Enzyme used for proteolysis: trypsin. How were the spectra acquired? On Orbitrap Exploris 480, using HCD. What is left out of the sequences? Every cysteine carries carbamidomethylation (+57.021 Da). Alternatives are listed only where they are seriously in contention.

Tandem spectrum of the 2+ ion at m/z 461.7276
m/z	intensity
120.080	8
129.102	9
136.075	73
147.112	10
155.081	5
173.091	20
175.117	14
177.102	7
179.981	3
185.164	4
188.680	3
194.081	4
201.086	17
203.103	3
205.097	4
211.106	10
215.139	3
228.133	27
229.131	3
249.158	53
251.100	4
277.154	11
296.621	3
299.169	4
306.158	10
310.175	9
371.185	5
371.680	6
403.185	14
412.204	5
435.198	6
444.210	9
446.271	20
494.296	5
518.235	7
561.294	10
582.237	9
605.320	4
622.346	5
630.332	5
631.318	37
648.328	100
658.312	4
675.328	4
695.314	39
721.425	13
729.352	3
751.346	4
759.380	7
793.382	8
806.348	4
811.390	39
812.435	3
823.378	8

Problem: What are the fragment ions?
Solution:
* 175.12 = y1
* 211.11 = b2-17
* 228.13 = b2
* 306.16 = y2
* 403.19 = y6-18(2+)
* 435.20 = y3
* 518.24 = y4-64
* 582.24 = y4
* 631.32 = y5-64
* 695.31 = y5
* 759.38 = y6-64
* 806.35 = y6-17
* 823.38 = y6

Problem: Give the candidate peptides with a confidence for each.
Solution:
  VQLM[+15.9949]EMR, 99%

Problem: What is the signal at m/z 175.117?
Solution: You are looking at y1 at m/z 175.117, which corresponds to the last residue (R), charge 1+.

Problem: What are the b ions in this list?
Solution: b2.

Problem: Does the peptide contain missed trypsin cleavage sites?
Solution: No.

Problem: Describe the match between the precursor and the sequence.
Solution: theoretical_mz=461.7279; error=-0.6 ppm.